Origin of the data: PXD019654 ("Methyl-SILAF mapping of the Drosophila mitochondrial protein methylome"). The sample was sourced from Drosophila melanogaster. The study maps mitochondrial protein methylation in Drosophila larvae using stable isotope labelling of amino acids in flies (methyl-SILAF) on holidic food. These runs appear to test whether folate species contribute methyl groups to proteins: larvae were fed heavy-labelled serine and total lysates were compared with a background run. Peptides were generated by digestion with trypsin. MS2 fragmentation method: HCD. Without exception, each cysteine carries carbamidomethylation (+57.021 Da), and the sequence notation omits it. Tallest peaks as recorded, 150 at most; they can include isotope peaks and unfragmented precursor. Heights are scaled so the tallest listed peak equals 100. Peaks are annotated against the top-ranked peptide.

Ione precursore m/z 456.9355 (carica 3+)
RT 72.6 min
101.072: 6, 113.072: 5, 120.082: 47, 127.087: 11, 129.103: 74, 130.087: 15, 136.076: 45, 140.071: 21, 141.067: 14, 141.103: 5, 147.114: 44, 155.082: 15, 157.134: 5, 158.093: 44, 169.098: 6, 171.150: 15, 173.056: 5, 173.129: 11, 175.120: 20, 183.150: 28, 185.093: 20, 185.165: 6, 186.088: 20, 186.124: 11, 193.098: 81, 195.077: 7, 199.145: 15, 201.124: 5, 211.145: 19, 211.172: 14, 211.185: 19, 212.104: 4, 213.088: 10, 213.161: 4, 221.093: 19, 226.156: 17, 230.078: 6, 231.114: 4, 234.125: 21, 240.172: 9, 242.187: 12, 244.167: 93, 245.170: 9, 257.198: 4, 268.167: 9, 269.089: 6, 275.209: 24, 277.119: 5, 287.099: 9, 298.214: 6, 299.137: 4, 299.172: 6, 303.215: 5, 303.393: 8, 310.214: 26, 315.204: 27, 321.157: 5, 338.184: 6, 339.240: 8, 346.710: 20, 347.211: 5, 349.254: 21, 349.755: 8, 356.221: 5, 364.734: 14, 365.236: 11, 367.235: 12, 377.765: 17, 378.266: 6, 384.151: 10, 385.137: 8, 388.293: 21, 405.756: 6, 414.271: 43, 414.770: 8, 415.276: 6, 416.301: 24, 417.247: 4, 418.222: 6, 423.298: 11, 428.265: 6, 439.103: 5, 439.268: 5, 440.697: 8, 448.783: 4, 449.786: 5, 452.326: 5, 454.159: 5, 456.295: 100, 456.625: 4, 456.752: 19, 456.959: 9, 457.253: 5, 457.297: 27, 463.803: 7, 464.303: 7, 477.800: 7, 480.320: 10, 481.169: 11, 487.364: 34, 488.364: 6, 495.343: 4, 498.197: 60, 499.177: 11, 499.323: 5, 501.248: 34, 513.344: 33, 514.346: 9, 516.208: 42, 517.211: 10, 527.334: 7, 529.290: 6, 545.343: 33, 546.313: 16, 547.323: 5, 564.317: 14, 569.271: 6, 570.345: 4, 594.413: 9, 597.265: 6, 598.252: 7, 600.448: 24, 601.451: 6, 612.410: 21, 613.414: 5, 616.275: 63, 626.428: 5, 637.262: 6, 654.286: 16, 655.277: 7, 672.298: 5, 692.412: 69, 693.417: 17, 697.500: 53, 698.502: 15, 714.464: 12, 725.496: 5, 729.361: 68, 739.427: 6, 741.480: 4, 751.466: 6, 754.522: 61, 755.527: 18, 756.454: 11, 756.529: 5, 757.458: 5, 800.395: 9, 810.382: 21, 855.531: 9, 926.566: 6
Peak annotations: 101.07 -> a1, 129.10 -> y1-H2O, 130.09 -> y1-NH3, 147.11 -> y1, 212.10 -> b2-H2O, 213.09 -> b2-NH3, 257.20 -> y2-H2O, 268.17 -> int(GPI), 275.21 -> y2, 287.10 -> int(GDN), 310.21 -> int(PIV), 349.25 -> y6++, 349.76 -> y6++ isotope, 367.24 -> int(VGPI), 377.77 -> y7++, 378.27 -> y7++ isotope, 384.15 -> b4-H2O, 385.14 -> b4-NH3, 388.29 -> y3, 423.30 -> int(PIVI), 487.36 -> y4, 488.36 -> y4 isotope, 498.20 -> b5-H2O, 499.18 -> b5-NH3, 516.21 -> b5, 517.21 -> b5 isotope, 570.35 -> y11++, 597.27 -> b6-H2O, 598.25 -> b6-NH3, 600.45 -> y5, 601.45 -> y5 isotope, 654.29 -> b7-H2O, 655.28 -> b7-NH3, 672.30 -> b7, 697.50 -> y6, 698.50 -> y6 isotope, 754.52 -> y7, 755.53 -> y7 isotope, 756.53 -> y7 2nd isotope
Proposed sequence: QTGDNVGPIVIKK
Assignment confidence: 0.99
Mods: none
Theoretical neutral mass: 1367.7773 Da
Explained intensity: 30%
Backbone bonds with an ion: 9 of 12
Observed mass: 1367.785 Da
Probable co-eluting peptide: NFRKPLVVVAPK/3 at m/z 456.62, with 244.17 -> y2, 315.20 -> y3, 414.27 -> y4, 418.22 -> b3, 513.34 -> y5, 546.31 -> b4, 612.41 -> y6, 725.50 -> y7, 756.45 -> b6